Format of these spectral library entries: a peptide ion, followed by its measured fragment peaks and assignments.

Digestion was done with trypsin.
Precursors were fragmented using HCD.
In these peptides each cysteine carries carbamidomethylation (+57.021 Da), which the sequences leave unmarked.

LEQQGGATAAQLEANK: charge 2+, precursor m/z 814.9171
128.08	8	?
129.07	10	int(GA)
129.10	29	y1-H2O
130.09	9	y1-NH3
146.09	18	?
147.11	15	y1
175.12	8	?
186.09	8	int(QG)
200.10	9	int(AQ)
212.10	8	?
215.14	45	a2
226.12	12	?
239.11	15	?
240.10	53	int(EQ-H2O)
242.15	10	int(QL)
243.11	8	?
243.13	50	b2
244.13	10	y2-NH3
257.12	34	int(QQ)
258.11	12	int(EQ)
261.16	31	y2
269.12	8	?
297.12	22	?
332.19	55	y3
354.14	28	?
368.16	8	?
371.19	45	b3
372.19	16	?
388.22	16	?
425.18	11	?
429.21	9	?
443.23	13	y4-H2O
451.19	9	?
461.24	44	y4
482.20	16	?
491.19	8	?
499.25	11	b4
508.22	18	?
509.31	9	?
539.28	8	?
557.29	9	y5-NH3
574.32	45	y5
579.26	9	?
620.82	8	y13-H2O²⁺
667.33	10	?
676.84	12	?
684.85	24	y14-H2O²⁺
685.35	62	y6-NH3
702.38	22	y6
773.41	54	y7
782.39	12	?
829.41	9	?
844.45	48	y8
945.50	52	y9
1016.53	17	y10
1073.56	36	y11
1112.57	12	y12-H2O
1113.55	10	y12-NH3
1130.58	100	y12
1240.62	13	y13-H2O
1241.61	27	y13-NH3
1258.64	15	y13
1259.64	26	?
1369.66	18	y14-NH3
ID confidence: confident, 99%

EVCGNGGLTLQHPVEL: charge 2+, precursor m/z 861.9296
127.05	9	?
133.04	100	imm(C(cam))
136.08	18	?
169.13	21	int(PV-CO)
172.07	10	int(GN)
175.12	13	?
183.11	34	?
197.13	28	int(PV)
201.12	86	a2
211.11	26	b2-H2O
215.14	10	int(LT)
218.06	20	int(CG)
228.13	16	int(GGL)
229.12	20	b2
235.09	9	?
235.12	24	int(HP)
243.11	9	?
243.13	46	y2-H2O
249.10	10	?
266.13	12	int(QH)
280.13	20	?
287.08	9	?
316.18	10	?
326.17	21	int(PVE)
332.10	38	int(CGN)
337.15	13	?
343.20	9	int(TLQ)
371.14	40	b3-H2O
379.21	28	int(LQH)
389.15	9	b3
429.12	18	?
457.21	9	?
457.27	56	y4
463.23	11	int(HPVE)
480.26	24	int(TLQH)
487.25	23	?
497.18	9	?
514.21	14	?
515.21	12	?
576.32	47	y5-H2O
594.33	56	y5
599.23	21	b6-H2O
611.22	9	?
612.22	9	?
622.37	9	?
650.33	11	?
658.24	9	?
679.40	8	?
704.37	23	y6-H2O
705.37	16	y6-NH3
707.38	22	?
722.39	10	y6
751.36	9	?
835.33	10	?
835.47	27	y7
878.46	10	?
936.52	41	y8
1049.60	18	y9
1106.61	16	y10
1163.63	30	y11
1183.64	14	?
1277.69	12	y12
1317.69	13	y13-NH3
1334.72	39	y13
ID confidence: confident, 99%